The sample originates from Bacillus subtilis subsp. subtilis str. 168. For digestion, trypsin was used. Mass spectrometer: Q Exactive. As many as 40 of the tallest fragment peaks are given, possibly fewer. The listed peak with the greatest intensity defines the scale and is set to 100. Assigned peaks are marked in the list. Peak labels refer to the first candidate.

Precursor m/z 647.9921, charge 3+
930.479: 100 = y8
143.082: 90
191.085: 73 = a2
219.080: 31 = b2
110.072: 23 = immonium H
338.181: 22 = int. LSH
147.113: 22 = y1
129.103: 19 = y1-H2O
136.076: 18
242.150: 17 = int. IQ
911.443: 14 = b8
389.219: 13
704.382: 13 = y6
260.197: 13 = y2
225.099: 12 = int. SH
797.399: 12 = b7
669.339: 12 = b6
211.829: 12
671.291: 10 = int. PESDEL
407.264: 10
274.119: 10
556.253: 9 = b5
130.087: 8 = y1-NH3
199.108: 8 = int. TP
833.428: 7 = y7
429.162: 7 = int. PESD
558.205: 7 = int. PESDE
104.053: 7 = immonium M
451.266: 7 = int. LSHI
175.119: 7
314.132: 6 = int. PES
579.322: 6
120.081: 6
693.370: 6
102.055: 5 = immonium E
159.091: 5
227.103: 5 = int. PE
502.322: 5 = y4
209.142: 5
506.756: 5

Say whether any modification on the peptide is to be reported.
No.

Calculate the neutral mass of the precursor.
From (m/z − 1.00728) × 3 we get 1940.954 Da.

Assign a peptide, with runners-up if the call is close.
SMLSHIQNTPESDELLK 99%